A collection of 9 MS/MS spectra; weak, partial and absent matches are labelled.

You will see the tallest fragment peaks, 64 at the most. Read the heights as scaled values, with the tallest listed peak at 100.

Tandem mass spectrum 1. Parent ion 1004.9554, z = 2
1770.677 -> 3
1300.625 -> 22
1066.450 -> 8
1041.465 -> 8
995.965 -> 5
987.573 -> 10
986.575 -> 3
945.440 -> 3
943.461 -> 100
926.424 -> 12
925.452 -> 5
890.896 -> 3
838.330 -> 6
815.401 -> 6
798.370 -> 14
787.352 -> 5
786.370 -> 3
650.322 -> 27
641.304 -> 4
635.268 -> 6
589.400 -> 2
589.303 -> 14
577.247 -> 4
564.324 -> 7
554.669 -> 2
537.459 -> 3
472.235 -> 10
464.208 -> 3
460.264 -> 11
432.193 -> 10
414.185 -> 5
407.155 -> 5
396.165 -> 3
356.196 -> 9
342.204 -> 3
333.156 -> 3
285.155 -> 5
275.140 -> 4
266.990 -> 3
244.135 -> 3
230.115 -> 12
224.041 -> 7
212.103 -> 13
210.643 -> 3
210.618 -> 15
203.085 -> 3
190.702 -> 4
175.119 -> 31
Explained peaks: y1 = 175.119; int. AM = 203.085; b3-H2O = 212.103; b3 = 230.115; int. YDQ = 407.155; b5-H2O = 414.185; b5 = 432.193; y3 = 460.264; b6-H2O = 577.247; y4 = 589.303; y11-H2O++ = 641.304; y11++ = 650.322; y6-NH3 = 798.370; y6 = 815.401; b8 = 838.330; y8-H2O = 925.452; y8-NH3 = 926.424; y8 = 943.461; p-H2O++ = 995.965; y9-NH3 = 1041.465; b10 = 1066.450
Possible identities:
#1 GTAMAYDQIDGAPEERER, confident
Molecular formula: C82H129N25O32S; Precursor mass error: +0.3 ppm; Intensity explained: 68%; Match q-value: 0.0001; Taxon: Bacillus subtilis

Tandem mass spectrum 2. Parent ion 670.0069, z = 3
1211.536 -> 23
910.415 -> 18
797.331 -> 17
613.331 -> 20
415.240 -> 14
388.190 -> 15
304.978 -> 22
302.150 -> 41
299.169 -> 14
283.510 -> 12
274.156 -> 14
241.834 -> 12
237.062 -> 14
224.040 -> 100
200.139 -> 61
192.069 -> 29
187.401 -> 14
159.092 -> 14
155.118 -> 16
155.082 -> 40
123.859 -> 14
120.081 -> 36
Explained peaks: imm(F) = 120.081; a2 = 200.139; int. NAI = 299.169; int. PGF = 302.150; b6 = 613.331; y7 = 797.331; y8 = 910.415
Possible identities:
#1 NITVNAIAPGFISTDMTDK, possible

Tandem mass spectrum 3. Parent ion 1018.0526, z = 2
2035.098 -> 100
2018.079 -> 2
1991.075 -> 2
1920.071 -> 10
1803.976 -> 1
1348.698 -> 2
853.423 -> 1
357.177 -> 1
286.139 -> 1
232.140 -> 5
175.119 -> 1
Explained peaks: y1 = 175.119; y2 = 232.140; b3 = 286.139; b4 = 357.177; y7 = 853.423; y12-NH3 = 1348.698; b17 = 1803.976; y18 = 1920.071; p = 2035.098
Possible identities:
#1 DLGALTVGVVTRPFTFEGR, probable
Molecular formula: C92H147N25O27; Precursor mass error: +0.4 ppm; Intensity explained: 97%; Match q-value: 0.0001; Taxon: Bacillus subtilis

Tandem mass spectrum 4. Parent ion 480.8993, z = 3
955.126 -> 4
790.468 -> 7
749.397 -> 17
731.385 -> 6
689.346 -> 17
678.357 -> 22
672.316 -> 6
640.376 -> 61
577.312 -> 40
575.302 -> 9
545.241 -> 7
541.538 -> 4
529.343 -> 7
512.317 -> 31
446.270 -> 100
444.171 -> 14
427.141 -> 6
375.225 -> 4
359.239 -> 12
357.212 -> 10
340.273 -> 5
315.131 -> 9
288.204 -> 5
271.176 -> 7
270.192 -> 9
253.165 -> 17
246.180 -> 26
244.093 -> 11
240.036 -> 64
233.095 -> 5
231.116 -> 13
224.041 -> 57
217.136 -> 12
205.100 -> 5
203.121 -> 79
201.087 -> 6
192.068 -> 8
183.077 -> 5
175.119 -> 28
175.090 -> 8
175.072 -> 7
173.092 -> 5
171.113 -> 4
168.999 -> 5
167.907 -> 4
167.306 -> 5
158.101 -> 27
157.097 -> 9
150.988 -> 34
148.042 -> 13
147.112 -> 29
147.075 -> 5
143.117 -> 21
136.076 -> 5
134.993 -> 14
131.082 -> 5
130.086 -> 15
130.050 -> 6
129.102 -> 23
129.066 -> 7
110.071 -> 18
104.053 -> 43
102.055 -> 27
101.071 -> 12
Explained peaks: imm(E) = 102.055; imm(M) = 104.053; y1 = 175.119; a2 = 203.121; b2 = 231.116; y2-H2O = 270.192; y2-NH3 = 271.176; y2 = 288.204; y3 = 359.239; y4 = 446.270; b6-H2O = 545.241; y5 = 577.312; y6 = 678.357; y7-H2O = 731.385; y7 = 749.397
Possible identities:
#1 MVSSGTEATMSALR, confident
Molecular formula: C57H101N17O22S2; Precursor mass error: +0.8 ppm; Intensity explained: 37%; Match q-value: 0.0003; Taxon: Bacillus subtilis

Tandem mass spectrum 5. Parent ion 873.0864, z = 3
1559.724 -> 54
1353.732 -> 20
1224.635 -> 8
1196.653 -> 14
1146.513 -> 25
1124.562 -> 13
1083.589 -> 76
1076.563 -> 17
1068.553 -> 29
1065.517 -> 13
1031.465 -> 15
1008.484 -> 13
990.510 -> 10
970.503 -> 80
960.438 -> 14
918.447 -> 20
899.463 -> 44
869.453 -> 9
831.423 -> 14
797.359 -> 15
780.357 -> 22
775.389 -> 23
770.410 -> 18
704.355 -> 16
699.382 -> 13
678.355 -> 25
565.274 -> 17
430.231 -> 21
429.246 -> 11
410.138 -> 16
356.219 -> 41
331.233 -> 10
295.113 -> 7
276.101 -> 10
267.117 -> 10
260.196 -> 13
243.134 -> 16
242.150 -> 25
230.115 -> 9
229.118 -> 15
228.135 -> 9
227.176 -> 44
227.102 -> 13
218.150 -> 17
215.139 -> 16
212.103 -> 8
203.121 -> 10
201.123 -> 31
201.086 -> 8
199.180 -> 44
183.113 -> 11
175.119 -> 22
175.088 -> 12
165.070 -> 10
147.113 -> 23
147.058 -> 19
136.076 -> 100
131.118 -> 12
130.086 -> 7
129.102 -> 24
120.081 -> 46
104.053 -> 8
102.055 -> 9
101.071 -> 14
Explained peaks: imm(Q) = 101.071; imm(E) = 102.055; imm(M) = 104.053; imm(F) = 120.081; imm(Y) = 136.076; y1 = 175.119; b2-CH4SO = 183.113; y5 = 699.382; y6 = 770.410; b7 = 797.359; y7 = 899.463; b8 = 960.438; y8 = 970.503; b9 = 1031.465; y9 = 1083.589; y10 = 1196.653
Possible identities:
#1 M(ox)VHNGIEYADM(ox)QLIAEAYTFLR, probable
Molecular formula: C116H177N29O36S2; Precursor mass error: +0.8 ppm; Intensity explained: 37%; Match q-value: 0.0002; Taxon: Bacillus subtilis

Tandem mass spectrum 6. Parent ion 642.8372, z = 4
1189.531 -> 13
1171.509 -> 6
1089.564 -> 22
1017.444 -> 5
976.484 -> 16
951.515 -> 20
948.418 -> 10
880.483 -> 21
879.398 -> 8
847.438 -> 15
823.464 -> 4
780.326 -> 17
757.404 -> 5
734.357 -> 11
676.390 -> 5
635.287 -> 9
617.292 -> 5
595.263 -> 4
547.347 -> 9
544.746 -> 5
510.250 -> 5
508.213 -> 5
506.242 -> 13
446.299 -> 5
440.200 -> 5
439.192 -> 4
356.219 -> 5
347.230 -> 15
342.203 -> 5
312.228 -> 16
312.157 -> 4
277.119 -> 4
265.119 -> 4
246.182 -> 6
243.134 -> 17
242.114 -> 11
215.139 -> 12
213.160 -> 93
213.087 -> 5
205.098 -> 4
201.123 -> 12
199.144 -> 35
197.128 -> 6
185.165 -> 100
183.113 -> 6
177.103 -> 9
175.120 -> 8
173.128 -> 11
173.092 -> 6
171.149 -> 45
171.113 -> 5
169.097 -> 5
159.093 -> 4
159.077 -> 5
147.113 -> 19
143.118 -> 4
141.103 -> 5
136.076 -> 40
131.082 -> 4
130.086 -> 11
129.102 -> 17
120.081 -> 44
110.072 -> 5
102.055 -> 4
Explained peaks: imm(E) = 102.055; imm(H) = 110.072; imm(F) = 120.081; y1-H2O = 129.102; y1-NH3 = 130.086; int. SA-CO = 131.082; int. PA-CO = 141.103; int. VA-CO = 143.118; y1 = 147.113; int. SA = 159.077; int. PA = 169.097; int. VA = 171.113; int. AT = 173.092; int. TV-CO = 173.128; int. GF-CO = 177.103; int. TV-H2O = 183.113; a2 = 185.165; int. VP = 197.128; int. TV = 201.123; int. GF = 205.098; int. PD = 213.087; b2 = 213.160; y4-NH3++ = 215.139; y2 = 246.182; int. FE = 277.119; int. VPD = 312.157; b3 = 312.228; y3 = 347.230; y4 = 446.299; int. PDSAH = 508.213; y5 = 547.347; y6 = 676.390; y7 = 823.464; y8 = 880.483; y9 = 951.515
Possible identities:
#1 VIVPDSAHGTNPASATVAGFETVTVK, probable
Molecular formula: C113H182N30O38; Precursor mass error: -1.3 ppm; Intensity explained: 59%; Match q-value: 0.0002; Taxon: Bacillus subtilis

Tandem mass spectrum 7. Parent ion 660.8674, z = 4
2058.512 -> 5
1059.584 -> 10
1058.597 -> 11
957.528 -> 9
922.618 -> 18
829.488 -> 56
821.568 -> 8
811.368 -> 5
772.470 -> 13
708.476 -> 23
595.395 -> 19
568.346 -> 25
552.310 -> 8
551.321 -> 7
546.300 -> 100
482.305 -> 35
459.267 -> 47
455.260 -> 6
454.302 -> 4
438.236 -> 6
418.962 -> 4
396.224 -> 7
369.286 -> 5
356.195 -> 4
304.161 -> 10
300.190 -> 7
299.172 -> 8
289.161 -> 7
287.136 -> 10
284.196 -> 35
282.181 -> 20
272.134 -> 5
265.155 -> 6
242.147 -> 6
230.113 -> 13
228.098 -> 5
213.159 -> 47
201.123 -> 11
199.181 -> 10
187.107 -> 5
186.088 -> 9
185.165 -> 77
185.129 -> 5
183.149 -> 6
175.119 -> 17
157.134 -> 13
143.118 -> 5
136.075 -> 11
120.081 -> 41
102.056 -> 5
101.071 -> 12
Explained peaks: imm(Q) = 101.071; imm(F) = 120.081; int. IA-CO = 157.134; y1 = 175.119; int. IA = 185.129; a2 = 185.165; int. GQ = 186.088; int. TV = 201.123; b2 = 213.159; int. TQ = 230.113; y2-NH3 = 272.134; b3 = 284.196; int. TQG = 287.136; y2 = 289.161; int. LGQ = 299.172; int. AIGN = 356.195; int. PLGQ = 396.224; b5 = 454.302; y4 = 459.267; y5 = 546.300; b6-NH3 = 551.321; b6 = 568.346; y7 = 772.470; y8 = 829.488; y10 = 1058.597
Possible identities:
#1 VIAIGNPLGQQFSGTVTQGIISGLNR, probable
Molecular formula: C116H194N34O36; Precursor mass error: +0.4 ppm; Intensity explained: 69%; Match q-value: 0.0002; Taxon: Bacillus subtilis

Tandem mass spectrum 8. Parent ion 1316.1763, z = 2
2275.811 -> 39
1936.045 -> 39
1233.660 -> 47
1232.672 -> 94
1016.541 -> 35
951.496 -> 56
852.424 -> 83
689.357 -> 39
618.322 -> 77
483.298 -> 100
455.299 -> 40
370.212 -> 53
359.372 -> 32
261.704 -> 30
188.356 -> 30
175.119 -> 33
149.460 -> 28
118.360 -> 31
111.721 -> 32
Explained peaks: y1 = 175.119; b5 = 370.212; a6 = 455.299; b6 = 483.298; y6 = 618.322; y7 = 689.357; y8 = 852.424; y9 = 951.496; y12 = 1232.672
Possible identities:
#1 AVAAGIVGVQVDGM(ox)DPLAVYAATAEAR, probable
Molecular formula: C114H187N31O38S; Precursor mass error: +0.2 ppm; Intensity explained: 63%; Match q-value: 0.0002; Taxon: Bacillus subtilis

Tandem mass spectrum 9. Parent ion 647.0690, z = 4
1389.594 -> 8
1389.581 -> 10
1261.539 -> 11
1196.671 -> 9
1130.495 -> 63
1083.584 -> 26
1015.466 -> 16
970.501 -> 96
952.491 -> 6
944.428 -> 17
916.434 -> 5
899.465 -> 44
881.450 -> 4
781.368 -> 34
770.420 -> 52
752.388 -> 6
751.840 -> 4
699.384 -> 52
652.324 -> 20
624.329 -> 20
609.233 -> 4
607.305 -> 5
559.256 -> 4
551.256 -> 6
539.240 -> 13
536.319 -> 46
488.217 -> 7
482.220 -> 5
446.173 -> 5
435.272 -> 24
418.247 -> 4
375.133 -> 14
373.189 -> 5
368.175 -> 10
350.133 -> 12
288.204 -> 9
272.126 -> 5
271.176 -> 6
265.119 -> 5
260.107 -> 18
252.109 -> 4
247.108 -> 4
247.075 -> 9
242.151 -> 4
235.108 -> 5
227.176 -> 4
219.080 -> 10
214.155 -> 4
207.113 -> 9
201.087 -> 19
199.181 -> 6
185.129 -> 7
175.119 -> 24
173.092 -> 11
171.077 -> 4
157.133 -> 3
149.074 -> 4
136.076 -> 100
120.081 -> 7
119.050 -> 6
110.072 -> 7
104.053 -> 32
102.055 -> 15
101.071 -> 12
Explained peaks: imm(Q) = 101.071; imm(E) = 102.055; imm(M) = 104.053; imm(H) = 110.072; imm(F) = 120.081; imm(Y) = 136.076; int. IA-CO = 157.133; int. AE-CO = 173.092; y1 = 175.119; int. IA = 185.129; int. LI-CO = 199.181; int. AE = 201.087; int. YA-CO = 207.113; int. QL-CO = 214.155; int. DM-CO = 219.080; int. LI = 227.176; int. YA = 235.108; int. QL = 242.151; int. DM = 247.075; int. YT-H2O = 247.108; int. HN = 252.109; int. MQ = 260.107; int. YT = 265.119; y2-NH3 = 271.176; int. AEA = 272.126; y2 = 288.204; int. YAD = 350.133; b3 = 368.175; int. MQL = 373.189; int. DMQ = 375.133; y3-NH3 = 418.247; y3 = 435.272; int. ADMQ = 446.173; b4 = 482.220; int. DMQL = 488.217; y4 = 536.319; b5 = 539.240; a6 = 624.329; b6 = 652.324; y5 = 699.384; b13++ = 751.840; y6 = 770.420; b7 = 781.368; y7-H2O = 881.450; y7 = 899.465; a8 = 916.434; b8 = 944.428; y8-H2O = 952.491; y8 = 970.501; b9 = 1015.466; y9 = 1083.584; b10 = 1130.495; y10 = 1196.671; b11 = 1261.539; b12 = 1389.594
Possible identities:
#1 MVHNGIEYADMQLIAEAYTFLR, confident
Molecular formula: C116H177N29O34S2; Precursor mass error: +0.6 ppm; Intensity explained: 95%; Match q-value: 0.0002; Taxon: Bacillus subtilis

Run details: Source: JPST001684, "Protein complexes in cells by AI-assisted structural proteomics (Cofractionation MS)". Sample: Bacillus subtilis subsp. subtilis str. 168. The enzyme used for digestion was trypsin. The instrument was Q Exactive.